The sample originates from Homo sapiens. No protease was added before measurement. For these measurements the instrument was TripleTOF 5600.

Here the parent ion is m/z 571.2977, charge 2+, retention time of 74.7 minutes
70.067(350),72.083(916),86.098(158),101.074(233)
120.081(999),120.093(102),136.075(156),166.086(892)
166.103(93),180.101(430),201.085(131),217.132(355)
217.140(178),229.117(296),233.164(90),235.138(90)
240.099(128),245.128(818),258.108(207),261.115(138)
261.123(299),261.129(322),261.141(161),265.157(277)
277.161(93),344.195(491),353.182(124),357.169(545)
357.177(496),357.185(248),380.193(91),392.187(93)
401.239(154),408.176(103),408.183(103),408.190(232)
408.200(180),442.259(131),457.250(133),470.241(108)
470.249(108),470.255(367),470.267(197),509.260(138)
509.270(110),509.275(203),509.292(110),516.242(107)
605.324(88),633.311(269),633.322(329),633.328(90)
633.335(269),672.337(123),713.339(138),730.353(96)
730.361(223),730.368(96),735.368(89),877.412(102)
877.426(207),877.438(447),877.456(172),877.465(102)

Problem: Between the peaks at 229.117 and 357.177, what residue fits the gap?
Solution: A residue mass of 128.059, that of glutamine (Q), matches the observed gap of 128.060.

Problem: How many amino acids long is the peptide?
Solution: Its length is 9 residues.

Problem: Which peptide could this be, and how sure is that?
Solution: VEQIYPFVF
ID confidence: near certain

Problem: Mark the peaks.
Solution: 70.067 -> imm(P); 72.083 -> imm(V); 86.098 -> imm(L/I); 120.081 -> imm(F); 136.075 -> imm(Y); 166.086 -> y1; 217.132 -> int PF-CO; 229.117 -> b2; 240.099 -> int EQ-H2O; 245.128 -> int PF; 258.108 -> int EQ; 261.123 -> int YP; 265.157 -> y2; 344.195 -> int PFV; 357.177 -> b3; 408.190 -> int YPF; 442.259 -> a4; 470.255 -> b4; 509.275 -> y4; 605.324 -> a5; 633.322 -> b5; 672.337 -> y5; 713.339 -> b6-NH3; 730.368 -> b6; 877.438 -> b7